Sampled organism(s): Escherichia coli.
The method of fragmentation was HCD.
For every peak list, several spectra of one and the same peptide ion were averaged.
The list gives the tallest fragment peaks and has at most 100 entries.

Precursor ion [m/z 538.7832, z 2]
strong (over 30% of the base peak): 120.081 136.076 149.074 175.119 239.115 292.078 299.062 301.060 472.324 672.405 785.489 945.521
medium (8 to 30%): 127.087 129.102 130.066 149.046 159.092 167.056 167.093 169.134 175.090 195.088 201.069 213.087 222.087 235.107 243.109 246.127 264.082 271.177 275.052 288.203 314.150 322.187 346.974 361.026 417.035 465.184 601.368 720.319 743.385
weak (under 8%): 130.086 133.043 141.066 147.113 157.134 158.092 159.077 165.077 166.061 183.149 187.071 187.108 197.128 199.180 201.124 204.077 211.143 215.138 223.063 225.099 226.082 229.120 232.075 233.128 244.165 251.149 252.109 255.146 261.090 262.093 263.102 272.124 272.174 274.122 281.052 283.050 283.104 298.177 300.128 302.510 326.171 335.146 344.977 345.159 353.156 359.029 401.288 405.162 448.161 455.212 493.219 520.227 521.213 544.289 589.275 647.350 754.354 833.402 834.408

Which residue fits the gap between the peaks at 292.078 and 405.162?
Difference 113.084, in line with leucine or isoleucine (L/I) (residue mass 113.084).

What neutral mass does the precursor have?
M = (m/z − 1.00728) × 2 = 1075.552 Da.

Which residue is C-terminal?
Arginine, i.e. R.

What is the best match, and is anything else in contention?
1. MC(cam)LAEALLR (0.99)

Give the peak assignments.
* 133.043 = C(cam) immonium
* 158.092 = y1-NH3
* 175.119 = y1
* 264.082 = a2
* 271.177 = y2-NH3
* 272.124 = int(AEA)
* 288.203 = y2
* 292.078 = b2
* 345.159 = int(C(cam)LA)
* 401.288 = y3
* 405.162 = b3
* 472.324 = y4
* 601.368 = y5
* 672.405 = y6
* 785.489 = y7
* 945.521 = y8